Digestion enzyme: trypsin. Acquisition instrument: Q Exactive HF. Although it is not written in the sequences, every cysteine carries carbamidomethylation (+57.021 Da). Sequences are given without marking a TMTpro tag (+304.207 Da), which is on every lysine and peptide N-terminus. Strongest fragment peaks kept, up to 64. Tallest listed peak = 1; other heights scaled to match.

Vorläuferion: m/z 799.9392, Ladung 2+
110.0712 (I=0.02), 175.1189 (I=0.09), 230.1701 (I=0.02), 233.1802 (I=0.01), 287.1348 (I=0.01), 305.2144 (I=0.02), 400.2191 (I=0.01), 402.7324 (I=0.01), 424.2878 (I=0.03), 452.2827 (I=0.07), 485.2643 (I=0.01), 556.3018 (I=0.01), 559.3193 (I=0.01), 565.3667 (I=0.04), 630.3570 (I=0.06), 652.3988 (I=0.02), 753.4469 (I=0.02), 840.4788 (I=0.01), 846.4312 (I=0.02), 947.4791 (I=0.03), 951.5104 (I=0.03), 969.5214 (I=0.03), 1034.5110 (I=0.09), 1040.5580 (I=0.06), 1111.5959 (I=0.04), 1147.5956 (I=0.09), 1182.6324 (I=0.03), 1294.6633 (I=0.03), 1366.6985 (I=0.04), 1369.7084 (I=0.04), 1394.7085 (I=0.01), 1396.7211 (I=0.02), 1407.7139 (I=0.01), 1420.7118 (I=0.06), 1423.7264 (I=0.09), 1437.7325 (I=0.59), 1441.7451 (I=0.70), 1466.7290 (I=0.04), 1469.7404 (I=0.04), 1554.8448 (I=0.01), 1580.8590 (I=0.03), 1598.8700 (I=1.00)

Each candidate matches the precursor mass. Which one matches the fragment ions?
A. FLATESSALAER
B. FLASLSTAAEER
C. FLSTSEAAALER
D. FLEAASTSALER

C, i.e. FLSTSEAAALER. Matching b and y ions: 8 for A, 5 for B, 16 for C and 7 for D.

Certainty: secure, 99%
Peak annotations: 175.1189 (y1) | 559.3193 (y5) | 630.3570 (y6) | 846.4312 (y8) | 947.4791 (y9) | 1034.5110 (y10) | 1147.5956 (y11) | 452.2827 (b1) | 565.3667 (b2) | 652.3988 (b3) | 753.4469 (b4) | 840.4788 (b5) | 969.5214 (b6) | 1040.5580 (b7) | 1111.5959 (b8) | 1182.6324 (b9) | 287.1348 (y2-NH3) | 400.2191 (y3-NH3) | 951.5104 (b6-H2O) | 424.2878 (a1) | 1598.8700 (precursor) | 305.2144 (tag ion)